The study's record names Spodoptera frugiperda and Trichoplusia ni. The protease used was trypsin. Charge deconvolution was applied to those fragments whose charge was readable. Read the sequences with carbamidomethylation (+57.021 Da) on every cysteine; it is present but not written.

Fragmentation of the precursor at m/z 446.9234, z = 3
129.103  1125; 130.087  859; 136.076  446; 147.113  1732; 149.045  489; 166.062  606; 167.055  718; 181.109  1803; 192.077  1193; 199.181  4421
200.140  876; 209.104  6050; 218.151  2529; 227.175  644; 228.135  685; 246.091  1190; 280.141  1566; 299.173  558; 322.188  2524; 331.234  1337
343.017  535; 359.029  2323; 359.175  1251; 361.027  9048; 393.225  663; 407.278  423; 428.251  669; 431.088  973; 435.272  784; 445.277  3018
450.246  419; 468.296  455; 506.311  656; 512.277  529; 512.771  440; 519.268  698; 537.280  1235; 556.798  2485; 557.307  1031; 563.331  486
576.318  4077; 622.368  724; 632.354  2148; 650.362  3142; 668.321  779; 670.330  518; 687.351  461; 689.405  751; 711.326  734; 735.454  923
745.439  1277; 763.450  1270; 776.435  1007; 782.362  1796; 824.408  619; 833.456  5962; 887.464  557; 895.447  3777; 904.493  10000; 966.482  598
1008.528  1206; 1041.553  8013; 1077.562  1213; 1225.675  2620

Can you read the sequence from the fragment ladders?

The precursor sits at m/z 446.9234 with charge 3+, so the neutral mass is 1337.748 Da.

y series, read from the C-terminus, starting from water plus a proton (19.018):
y1 147.113: +128.095 = K
y2 218.151: +71.038 = A
y3 331.234: +113.083 = L/I
y4 445.277: +114.043 = N
y5 576.318: +131.041 = M
y6 689.405: +113.087 = L/I
y7 776.435: +87.030 = S
y8 833.456: +57.021 = G
y9 904.493: +71.037 = A
y10 1041.553: +137.060 = H
y12 1225.675: +184.122 = possibly A + L/I
What remains between the final y ion and the whole peptide (MH+)? 113.08 = L/I

The b-ion series, read from the N-terminus, with a start of 1.007 (one proton):
b2 227.175: +226.168 = possibly L/I + L/I
b4 435.272: +208.097 = possibly A + H
b5 506.311: +71.039 = A
b6 563.331: +57.020 = G
b7 650.362: +87.031 = S
b8 763.450: +113.088 = L/I
b10 1008.528: +245.078 = possibly M + N
From: last b ion; to: whole peptide (MH+ - H2O); difference: 312.22 = possibly R + R

Given the precursor mass, the b ion at 227.175 and the y ion at 1225.675 break bonds that are 113.09 apart: L/I
Given the precursor mass, the b ion at 227.175 and the y ion at 1041.553 break bonds that are 71.03 apart: A

This spectrum was matched to LIAHAGSLMNLAK, which has a computed mass of 1337.749 Da. Note that the steps do not separate L from I.

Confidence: firm
Interpreted peaks:
- 129.103: y1-H2O+
- 130.087: y1-NH3+
- 147.113: y1+
- 181.109: AH-CO internal
- 199.181: a2+
- 200.140: y2-H2O+
- 209.104: AH internal
- 218.151: y2+
- 227.175: b2+
- 228.135: NL internal
- 246.091: MN internal
- 280.141: AHA internal
- 299.173: NLA internal
- 322.188: IAH internal
- 331.234: y3+
- 359.175: LMN internal
- 393.225: IAHA internal
- 407.278: a4+
- 428.251: y4-NH3+
- 435.272: b4+
- 445.277: y4+
- 506.311: b5+
- 512.277: y10-H2O++
- 512.771: y10-NH3++
- 556.798: y11++
- 563.331: b6+
- 576.318: y5+
- 622.368: a7+
- 632.354: b7-H2O+
- 650.362: b7+
- 689.405: y6+
- 735.454: a8+
- 745.439: b8-H2O+
- 763.450: b8+
- 776.435: y7+
- 833.456: y8+
- 887.464: y9-NH3+
- 904.493: y9+
- 1008.528: b10+
- 1041.553: y10+
- 1225.675: y12+